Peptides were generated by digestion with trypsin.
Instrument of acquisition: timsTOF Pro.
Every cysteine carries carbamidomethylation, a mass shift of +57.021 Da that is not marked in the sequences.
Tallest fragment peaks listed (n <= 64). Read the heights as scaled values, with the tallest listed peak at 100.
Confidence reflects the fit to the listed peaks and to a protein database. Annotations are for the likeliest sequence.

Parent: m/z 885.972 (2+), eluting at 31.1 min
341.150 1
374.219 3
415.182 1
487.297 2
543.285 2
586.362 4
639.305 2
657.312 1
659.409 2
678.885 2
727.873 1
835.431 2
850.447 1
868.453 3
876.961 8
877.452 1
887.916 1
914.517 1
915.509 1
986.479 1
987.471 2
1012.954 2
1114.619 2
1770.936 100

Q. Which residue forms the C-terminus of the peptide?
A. Arginine, i.e. R.

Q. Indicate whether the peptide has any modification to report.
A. No, there is none to report.

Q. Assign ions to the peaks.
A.
* 374.219 = y3
* 487.297 = y4
* 586.362 = y5
* 914.517 = y8
* 1114.619 = y10
* 678.885 = y12++
* 850.447 = y15++
* 415.182 = b4
* 543.285 = b5
* 657.312 = b6
* 986.479 = b9
* 727.873 = y13-NH3++
* 639.305 = b6-H2O
* 876.961 = parent-H2O++
* 877.452 = parent-NH3++
* 1770.936 = parent

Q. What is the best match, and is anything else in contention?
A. AIDDKNSLEQAVIAQR [almost certain, 99%]